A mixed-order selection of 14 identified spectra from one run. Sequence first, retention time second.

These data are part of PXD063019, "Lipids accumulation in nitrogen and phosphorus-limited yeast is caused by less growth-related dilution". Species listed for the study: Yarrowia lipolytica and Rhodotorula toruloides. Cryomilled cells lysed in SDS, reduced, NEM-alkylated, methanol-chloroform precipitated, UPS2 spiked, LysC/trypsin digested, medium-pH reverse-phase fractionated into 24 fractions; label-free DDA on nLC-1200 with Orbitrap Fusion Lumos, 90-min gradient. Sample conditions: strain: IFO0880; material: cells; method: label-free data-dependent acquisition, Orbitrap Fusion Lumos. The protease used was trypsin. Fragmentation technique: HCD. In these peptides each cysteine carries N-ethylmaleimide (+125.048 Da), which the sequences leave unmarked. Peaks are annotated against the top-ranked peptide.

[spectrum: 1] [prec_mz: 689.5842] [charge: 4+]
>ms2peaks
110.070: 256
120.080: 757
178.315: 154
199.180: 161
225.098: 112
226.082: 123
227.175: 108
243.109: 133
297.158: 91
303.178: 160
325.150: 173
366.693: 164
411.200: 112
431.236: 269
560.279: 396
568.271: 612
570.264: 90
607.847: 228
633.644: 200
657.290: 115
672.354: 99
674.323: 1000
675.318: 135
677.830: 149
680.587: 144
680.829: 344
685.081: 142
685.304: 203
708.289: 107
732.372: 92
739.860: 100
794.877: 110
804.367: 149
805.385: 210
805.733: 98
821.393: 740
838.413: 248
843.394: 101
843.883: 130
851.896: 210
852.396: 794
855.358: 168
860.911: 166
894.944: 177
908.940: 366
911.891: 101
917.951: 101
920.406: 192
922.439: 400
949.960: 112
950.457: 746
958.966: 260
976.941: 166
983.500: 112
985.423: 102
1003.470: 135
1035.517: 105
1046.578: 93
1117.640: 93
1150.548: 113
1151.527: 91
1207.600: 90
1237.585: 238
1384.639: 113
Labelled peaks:
110.070,imm H
120.080,imm F
225.098,b2-H2O
226.082,b2-NH3
243.109,b2
303.178,y2
325.150,b3-NH3
366.693,b7-H2O^2
411.200,y6^2
431.236,y3
560.279,y4
657.290,y5-NH3
674.323,y5
677.830,b12-NH3^2
685.081,p-H2O^4
732.372,b7-H2O
794.877,b14-NH3^2
804.367,y6-NH3
805.385,y20^3
821.393,y6
838.413,y21^3
851.896,b15-H2O^2
852.396,b15-NH3^2
860.911,b15^2
908.940,b16-NH3^2
922.439,y7
958.966,b17-H2O^2
1003.470,y16^2
1035.517,y8
1150.548,y9
1237.585,y10
1384.639,y11
Proposed peptide: QNVLTGHVEQQHFSDLTFNEQQR (very high)
RT (min): 54.2

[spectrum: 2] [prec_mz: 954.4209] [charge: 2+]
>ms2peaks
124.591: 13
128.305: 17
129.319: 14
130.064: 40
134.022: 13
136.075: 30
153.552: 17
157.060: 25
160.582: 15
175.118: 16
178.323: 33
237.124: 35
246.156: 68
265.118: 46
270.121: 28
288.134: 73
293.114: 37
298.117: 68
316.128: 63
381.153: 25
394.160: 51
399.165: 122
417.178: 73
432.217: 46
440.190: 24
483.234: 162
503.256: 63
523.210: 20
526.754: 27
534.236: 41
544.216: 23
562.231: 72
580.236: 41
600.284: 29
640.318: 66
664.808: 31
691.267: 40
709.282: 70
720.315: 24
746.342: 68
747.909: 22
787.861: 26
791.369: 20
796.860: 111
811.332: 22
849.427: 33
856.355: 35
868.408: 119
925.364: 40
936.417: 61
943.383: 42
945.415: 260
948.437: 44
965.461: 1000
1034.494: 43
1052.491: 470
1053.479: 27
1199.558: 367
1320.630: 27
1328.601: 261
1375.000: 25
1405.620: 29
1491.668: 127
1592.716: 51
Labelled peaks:
136.075,imm Y
175.118,y1
237.124,internal TY-CO
246.156,y2
265.118,internal TY
288.134,a2
293.114,internal YE
298.117,b2-H2O
316.128,b2
394.160,internal TYE
399.165,b3-H2O
417.178,b3
432.217,y4
483.234,y9^2
503.256,y5
526.754,y10^2
562.231,b4-H2O
580.236,b4
600.284,y11^2
640.318,y6
664.808,y12^2
691.267,b5-H2O
709.282,b5
746.342,y13^2
787.861,y14-H2O^2
796.860,y14^2
856.355,b6
868.408,y8
925.364,b7-H2O
943.383,b7
945.415,p-H2O^2
948.437,y9-NH3
965.461,y9
1052.491,y10
1199.558,y11
1328.601,y12
1491.668,y13
1592.716,y14
Proposed peptide: EWTYEFSPPMHAGEAR (very high)
RT (min): 60.0

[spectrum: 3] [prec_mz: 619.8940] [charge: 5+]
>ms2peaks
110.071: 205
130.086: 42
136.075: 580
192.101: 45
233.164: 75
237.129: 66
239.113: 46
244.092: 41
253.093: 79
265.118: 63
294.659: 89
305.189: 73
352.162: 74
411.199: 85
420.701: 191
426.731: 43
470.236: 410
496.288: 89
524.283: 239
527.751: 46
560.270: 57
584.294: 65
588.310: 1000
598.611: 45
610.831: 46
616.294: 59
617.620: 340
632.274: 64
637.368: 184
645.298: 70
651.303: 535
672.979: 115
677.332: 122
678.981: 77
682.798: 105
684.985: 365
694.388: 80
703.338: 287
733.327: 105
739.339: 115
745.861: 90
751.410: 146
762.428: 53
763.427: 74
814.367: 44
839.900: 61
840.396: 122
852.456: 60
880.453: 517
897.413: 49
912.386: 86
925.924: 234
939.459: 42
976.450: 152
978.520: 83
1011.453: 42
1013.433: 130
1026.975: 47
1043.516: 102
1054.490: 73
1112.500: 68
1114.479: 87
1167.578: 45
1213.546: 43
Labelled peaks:
110.071,imm H
136.075,imm Y
237.129,y4-H2O^2
239.113,internal TH
244.092,internal GGE
253.093,internal HD
265.118,internal YT
294.659,y5^2
352.162,internal DVH
411.199,b4
420.701,y7^2
470.236,y8^2
496.288,a5
524.283,b5
527.751,y9^2
560.270,y14^3
584.294,y10^2
588.310,y5
598.611,y15^3
616.294,p-H2O^5
617.620,y16^3
637.368,b6
651.303,y17^3
677.332,y11^2
684.985,y18^3
694.388,b7
703.338,y6
739.339,y19^3
745.861,y12^2
751.410,b8
839.900,y14^2
840.396,y7
852.456,a9
880.453,b9
897.413,y15^2
925.924,y16^2
939.459,y8
976.450,y17^2
1026.975,y18^2
1043.516,b10
1054.490,y9
1167.578,y10
Proposed peptide: ATTHLIGGEYTTGDSTHWIDVHDPSTQR (very high)
RT (min): 54.2

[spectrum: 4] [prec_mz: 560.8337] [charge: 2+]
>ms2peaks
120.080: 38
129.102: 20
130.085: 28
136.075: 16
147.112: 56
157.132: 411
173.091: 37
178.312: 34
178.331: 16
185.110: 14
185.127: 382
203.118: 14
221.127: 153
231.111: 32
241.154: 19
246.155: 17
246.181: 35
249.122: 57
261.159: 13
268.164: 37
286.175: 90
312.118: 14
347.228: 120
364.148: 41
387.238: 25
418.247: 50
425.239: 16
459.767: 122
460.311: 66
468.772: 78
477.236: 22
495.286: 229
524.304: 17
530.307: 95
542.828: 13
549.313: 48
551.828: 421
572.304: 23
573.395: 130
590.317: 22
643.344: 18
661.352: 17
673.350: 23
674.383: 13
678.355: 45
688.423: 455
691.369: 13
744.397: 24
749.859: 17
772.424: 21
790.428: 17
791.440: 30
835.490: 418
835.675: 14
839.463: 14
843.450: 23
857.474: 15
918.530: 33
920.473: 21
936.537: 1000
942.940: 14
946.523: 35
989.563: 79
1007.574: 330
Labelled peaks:
120.080,imm F
129.102,y1-H2O
130.085,y1-NH3
147.112,y1
157.132,a2
173.091,internal AT
185.127,b2
221.127,internal TF-CO
231.111,internal TF-H2O
246.181,y2
249.122,internal TF
268.164,b3-H2O
286.175,b3
347.228,y3
364.148,internal TFD
418.247,y7^2
459.767,y8-H2O^2
460.311,y4
468.772,y8^2
477.236,internal TFDL
495.286,y9-H2O^2
551.828,p-H2O^2
573.395,y5
643.344,b6-H2O
661.352,b6
688.423,y6
835.490,y7
857.474,b8-H2O
918.530,y8-H2O
936.537,y8
989.563,y9-H2O
1007.574,y9
Proposed peptide: LATFDLLTVK (very high)
RT (min): 77.3

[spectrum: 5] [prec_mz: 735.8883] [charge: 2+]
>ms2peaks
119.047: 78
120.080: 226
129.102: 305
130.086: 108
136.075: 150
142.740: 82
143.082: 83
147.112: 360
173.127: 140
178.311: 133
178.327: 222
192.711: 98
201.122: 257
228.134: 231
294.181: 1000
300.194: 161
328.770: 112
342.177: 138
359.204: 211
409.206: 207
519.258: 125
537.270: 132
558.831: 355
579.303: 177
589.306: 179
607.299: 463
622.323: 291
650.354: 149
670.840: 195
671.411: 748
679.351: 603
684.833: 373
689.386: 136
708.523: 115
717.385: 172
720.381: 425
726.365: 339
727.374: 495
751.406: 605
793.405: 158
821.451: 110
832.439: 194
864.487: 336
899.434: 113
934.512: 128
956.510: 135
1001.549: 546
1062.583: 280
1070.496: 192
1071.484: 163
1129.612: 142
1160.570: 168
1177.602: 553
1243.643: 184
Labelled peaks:
120.080,imm F
129.102,y1-H2O
130.086,y1-NH3
147.112,y1
228.134,b2
294.181,y2
342.177,b3
409.206,y3
519.258,y4-H2O
537.270,y4
579.303,a5
589.306,b10^2
607.299,b5
622.323,y10^2
650.354,y5
670.840,y11-NH3^2
679.351,y11^2
720.381,b6
727.374,p-NH3^2
751.406,y6
864.487,y7
934.512,b8
1001.549,y8
1062.583,b9
1129.612,y9
1160.570,b10-NH3
1177.602,b10
1243.643,y10
Proposed peptide: INNQHITLQDFK (very high)
RT (min): 44.5

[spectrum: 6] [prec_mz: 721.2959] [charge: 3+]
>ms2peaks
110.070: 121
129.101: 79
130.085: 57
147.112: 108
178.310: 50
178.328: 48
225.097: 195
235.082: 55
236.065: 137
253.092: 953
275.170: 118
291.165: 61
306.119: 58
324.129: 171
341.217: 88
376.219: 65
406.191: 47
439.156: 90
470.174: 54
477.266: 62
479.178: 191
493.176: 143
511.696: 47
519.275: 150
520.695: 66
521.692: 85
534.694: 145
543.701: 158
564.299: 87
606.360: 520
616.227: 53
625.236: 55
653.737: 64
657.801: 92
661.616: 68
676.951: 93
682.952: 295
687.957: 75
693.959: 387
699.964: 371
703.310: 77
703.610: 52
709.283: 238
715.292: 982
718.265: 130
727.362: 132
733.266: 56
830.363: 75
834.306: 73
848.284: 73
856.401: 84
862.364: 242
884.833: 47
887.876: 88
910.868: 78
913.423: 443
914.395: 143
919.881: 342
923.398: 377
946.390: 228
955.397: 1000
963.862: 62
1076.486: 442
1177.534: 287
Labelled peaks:
110.070,imm H
129.101,y1-H2O
130.085,y1-NH3
147.112,y1
225.097,a2
235.082,b2-H2O
253.092,b2
275.170,y3
306.119,b3-H2O
324.129,b3
376.219,y4
439.156,b4
477.266,y5
493.176,b8^2
534.694,b9-H2O^2
543.701,b9^2
564.299,y6
616.227,b10-H2O^2
625.236,b10^2
653.737,b11^2
657.801,y12^2
682.952,y18^3
699.964,p-CH4SO^3
715.292,p-H2O^3
718.265,b12^2
727.362,y7
733.266,b6
830.363,y15-CH4SO^2
834.306,b14-H2O^2
848.284,b7
856.401,y8
862.364,y15^2
884.833,b15-H2O^2
887.876,y16-CH4SO^2
910.868,y16-H2O^2
913.423,y9
919.881,y16^2
923.398,y17-CH4SO^2
946.390,y17-H2O^2
955.397,y17^2
963.862,b17-H2O^2
1076.486,y10
1177.534,y11
Proposed peptide: DHADFM[+15.9949]DHTYGEYSTTGAK (very high)
RT (min): 32.5

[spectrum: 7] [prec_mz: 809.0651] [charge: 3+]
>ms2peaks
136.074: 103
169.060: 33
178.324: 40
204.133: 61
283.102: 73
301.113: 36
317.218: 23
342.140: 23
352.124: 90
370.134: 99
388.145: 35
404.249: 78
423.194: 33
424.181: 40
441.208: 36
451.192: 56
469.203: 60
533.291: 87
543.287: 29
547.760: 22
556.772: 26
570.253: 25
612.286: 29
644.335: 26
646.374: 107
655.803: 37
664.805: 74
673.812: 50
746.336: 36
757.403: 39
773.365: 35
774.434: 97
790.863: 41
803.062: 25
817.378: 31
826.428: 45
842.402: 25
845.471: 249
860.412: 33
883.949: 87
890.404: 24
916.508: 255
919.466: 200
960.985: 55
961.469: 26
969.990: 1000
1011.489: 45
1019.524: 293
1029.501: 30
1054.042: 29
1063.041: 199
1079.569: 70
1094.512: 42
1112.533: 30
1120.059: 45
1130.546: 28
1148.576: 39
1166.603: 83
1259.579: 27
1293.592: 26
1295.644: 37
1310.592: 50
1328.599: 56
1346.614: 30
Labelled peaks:
136.074,imm Y
169.060,b2-H2O
204.133,y2
283.102,b3-H2O
301.113,b3
317.218,y3
370.134,b4-H2O
388.145,b4
404.249,y4
469.203,b5-H2O
533.291,y5
556.772,b11-H2O^2
570.253,b6-H2O
646.374,y6
664.805,b13-H2O^2
673.812,b13^2
746.336,b14-H2O^2
757.403,y7-NH3
774.434,y7
790.863,b15^2
803.062,p-H2O^3
817.378,b16-H2O^2
826.428,y15^2
845.471,y8
883.949,y16^2
890.404,b17^2
916.508,y9
919.466,y17^2
960.985,y18-H2O^2
961.469,y18-NH3^2
969.990,y18^2
1019.524,y19^2
1029.501,b10
1054.042,y20-H2O^2
1063.041,y20^2
1079.569,y10
1112.533,b11-H2O
1120.059,y21^2
1130.546,b11
1148.576,y22^2
1166.603,y11
1259.579,b12
1295.644,y12
1328.599,b13-H2O
1346.614,b13
Proposed peptide: EGNSVTADRVTESYAAQLESLGK (very high)
RT (min): 66.4

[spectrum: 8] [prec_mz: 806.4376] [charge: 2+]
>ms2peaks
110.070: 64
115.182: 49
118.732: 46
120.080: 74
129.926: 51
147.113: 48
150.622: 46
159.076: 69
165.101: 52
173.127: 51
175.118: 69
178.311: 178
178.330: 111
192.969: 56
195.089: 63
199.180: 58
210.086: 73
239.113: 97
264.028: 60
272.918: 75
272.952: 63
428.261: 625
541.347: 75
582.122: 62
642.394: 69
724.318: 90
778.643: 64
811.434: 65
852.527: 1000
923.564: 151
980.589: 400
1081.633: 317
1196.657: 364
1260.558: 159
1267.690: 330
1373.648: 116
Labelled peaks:
159.076,b2
175.118,y1
428.261,y4
541.347,y5
642.394,y6
852.527,y8
923.564,y9
980.589,y10
1081.633,y11
1196.657,y12
1267.690,y13
Proposed peptide: GTSVADTGAPITIPVGR (very high)
RT (min): 62.1

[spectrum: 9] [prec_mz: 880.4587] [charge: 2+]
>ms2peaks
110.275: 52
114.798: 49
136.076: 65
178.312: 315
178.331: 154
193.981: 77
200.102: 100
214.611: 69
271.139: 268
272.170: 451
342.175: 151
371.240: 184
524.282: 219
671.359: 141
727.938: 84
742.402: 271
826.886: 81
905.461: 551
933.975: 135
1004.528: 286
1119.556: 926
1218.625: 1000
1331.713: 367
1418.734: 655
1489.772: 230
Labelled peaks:
136.076,imm Y
200.102,internal AQ
271.139,b3
272.170,y2
342.175,b4
371.240,y3
524.282,b6-H2O
671.359,y5
742.402,y6
905.461,y7
1004.528,y8
1119.556,y9
1218.625,y10
1331.713,y11
1418.734,y12
1489.772,y13
Proposed peptide: AAQASLVDVYANWVPR (very high)
RT (min): 81.9

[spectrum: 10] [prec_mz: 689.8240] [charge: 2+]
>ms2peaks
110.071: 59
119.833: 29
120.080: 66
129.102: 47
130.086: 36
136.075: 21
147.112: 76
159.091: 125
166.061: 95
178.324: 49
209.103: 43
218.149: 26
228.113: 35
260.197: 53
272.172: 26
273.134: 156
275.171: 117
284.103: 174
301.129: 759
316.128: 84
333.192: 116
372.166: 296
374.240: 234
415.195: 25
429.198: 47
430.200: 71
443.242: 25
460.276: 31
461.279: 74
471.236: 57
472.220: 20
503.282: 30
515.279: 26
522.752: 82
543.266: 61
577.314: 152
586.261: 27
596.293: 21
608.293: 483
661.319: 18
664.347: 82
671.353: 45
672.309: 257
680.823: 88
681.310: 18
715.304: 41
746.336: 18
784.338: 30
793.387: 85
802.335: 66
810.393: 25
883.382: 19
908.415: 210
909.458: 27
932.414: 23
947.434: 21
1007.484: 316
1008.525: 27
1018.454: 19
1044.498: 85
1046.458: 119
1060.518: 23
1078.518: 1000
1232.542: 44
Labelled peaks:
110.071,imm H
120.080,imm F
129.102,y1-H2O
130.086,y1-NH3
136.075,imm Y
147.112,y1
159.091,imm W
209.103,internal HA
273.134,a2
301.129,b2
333.192,y2
372.166,b3
443.242,a4
471.236,b4
577.314,y4
586.261,b5
608.293,y10^2
664.347,y5
680.823,p-H2O^2
681.310,p-NH3^2
715.304,b6
793.387,y6
802.335,b7
908.415,y7
1007.484,y8
1046.458,b9
1060.518,y9-H2O
1078.518,y9
1232.542,b10
Proposed peptide: YHAVDESPFWK (very high)
RT (min): 49.6

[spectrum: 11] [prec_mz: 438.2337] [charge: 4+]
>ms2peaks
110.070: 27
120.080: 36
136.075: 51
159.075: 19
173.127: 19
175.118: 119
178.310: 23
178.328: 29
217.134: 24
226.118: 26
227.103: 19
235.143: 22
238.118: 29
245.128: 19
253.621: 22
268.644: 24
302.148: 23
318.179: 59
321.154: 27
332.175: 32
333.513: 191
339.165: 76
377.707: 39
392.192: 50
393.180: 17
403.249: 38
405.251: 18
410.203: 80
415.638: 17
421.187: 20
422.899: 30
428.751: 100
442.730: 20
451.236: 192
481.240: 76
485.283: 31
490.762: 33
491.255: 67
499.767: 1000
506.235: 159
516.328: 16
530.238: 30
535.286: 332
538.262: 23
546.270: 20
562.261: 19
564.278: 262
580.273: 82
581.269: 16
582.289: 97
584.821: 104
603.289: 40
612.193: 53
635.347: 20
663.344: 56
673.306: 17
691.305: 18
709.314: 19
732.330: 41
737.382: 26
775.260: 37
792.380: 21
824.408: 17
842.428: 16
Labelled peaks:
110.070,imm H
120.080,imm F
175.118,y1
217.134,internal PF-CO
245.128,internal PF
321.154,b3-H2O
333.513,y8^3
339.165,b3
377.707,y6^2
392.192,b4-H2O
393.180,b4-NH3
410.203,b4
442.730,y7-NH3^2
451.236,y7^2
481.240,b5
490.762,y8-H2O^2
491.255,y8-NH3^2
499.767,y8^2
535.286,y9^2
564.278,b6-H2O
582.289,b6
584.821,y10^2
635.347,y11^2
663.344,b7-H2O
737.382,y6-NH3
Proposed peptide: [+42.0106]-PQAAATVAPFSQAHRR (very high)
Probably mixed in: YRADPEEFER [z=3] - b4 506.235, y4 580.273, b5 603.289, y5 709.314, b6 732.330
RT (min): 32.8

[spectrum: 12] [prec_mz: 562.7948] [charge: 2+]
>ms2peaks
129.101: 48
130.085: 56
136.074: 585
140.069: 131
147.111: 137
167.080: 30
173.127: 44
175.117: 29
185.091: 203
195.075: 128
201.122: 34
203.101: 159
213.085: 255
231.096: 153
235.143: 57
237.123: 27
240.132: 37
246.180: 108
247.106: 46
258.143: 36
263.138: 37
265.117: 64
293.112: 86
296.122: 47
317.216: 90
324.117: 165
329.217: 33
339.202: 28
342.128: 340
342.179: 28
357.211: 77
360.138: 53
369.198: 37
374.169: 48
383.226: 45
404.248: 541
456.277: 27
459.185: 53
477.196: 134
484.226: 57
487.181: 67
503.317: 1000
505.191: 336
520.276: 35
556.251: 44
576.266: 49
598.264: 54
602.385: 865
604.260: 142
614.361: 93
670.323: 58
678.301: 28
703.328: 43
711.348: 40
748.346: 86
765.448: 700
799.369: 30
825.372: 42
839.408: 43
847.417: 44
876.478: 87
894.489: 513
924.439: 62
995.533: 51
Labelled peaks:
129.101,y1-H2O
130.085,y1-NH3
136.074,imm Y
147.111,y1
203.101,a2
213.085,b2-H2O
231.096,b2
235.143,internal YV-CO
240.132,internal VSA-H2O
246.180,y2
258.143,internal VSA
263.138,internal YV
265.117,internal EY-CO
293.112,internal EY
317.216,y3
342.128,b3-H2O
357.211,internal VVSA
360.138,b3
383.226,y7^2
404.248,y4
503.317,y5
505.191,b4-H2O
602.385,y6
604.260,b5-H2O
703.328,b6-H2O
765.448,y7
876.478,y8-H2O
894.489,y8
995.533,y9
Proposed peptide: ETEYVVSAVK (very high)
RT (min): 38.9

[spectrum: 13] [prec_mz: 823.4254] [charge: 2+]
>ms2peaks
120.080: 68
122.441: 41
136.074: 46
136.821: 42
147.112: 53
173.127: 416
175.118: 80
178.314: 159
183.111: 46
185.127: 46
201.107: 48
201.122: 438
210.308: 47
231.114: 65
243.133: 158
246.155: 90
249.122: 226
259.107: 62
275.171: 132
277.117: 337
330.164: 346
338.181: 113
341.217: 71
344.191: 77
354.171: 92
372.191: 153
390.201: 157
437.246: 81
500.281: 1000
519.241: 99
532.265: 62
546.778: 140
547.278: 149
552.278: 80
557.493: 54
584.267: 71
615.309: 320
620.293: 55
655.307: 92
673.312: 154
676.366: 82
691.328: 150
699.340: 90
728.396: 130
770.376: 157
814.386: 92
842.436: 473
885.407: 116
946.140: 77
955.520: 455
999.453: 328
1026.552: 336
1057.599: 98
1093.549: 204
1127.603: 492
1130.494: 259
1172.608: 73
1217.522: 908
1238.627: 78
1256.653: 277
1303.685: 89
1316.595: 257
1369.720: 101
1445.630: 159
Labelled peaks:
120.080,imm F
147.112,y1
185.127,internal AL
243.133,internal LE
249.122,a2
259.107,b2-H2O
275.171,y2
277.117,b2
341.217,internal LNI
372.191,b3-H2O
390.201,b3
500.281,y4
519.241,b4
615.309,y5
620.293,b5
673.312,b6-H2O
676.366,y12-H2O^2
691.328,b6
728.396,y6
842.436,y7
955.520,y8
1026.552,y9
1127.603,y10
1238.627,y11-H2O
1256.653,y11
1369.720,y12
Proposed peptide: EFLETALNIDPQQK (very high)
Probably mixed in: SLEVSMNDAFDVYR [z=2] - y1 175.118, b2 201.122, b3 330.164, y2 338.181, y4 552.278, y5 699.340, y6 770.376, y7 885.407, y8 999.453, y9 1130.494, y10 1217.522, y11 1316.595, y12 1445.630
RT (min): 75.4

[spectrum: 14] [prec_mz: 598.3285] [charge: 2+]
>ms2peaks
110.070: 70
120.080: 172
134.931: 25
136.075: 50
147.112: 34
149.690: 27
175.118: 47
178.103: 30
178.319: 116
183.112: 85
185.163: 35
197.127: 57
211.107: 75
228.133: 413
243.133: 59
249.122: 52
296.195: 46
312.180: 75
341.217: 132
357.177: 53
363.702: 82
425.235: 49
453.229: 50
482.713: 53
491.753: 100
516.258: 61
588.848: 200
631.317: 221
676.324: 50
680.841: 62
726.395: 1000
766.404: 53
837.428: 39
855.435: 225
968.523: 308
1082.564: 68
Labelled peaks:
175.118,y1
211.107,b2-NH3
228.133,b2
243.133,internal LE
341.217,b3
357.177,internal NLE
363.702,y5^2
453.229,b4-NH3
516.258,y3
726.395,y5
837.428,y6-H2O
855.435,y6
968.523,y7
1082.564,y8
Proposed peptide: LNLEPILCR (very high)
RT (min): 77.8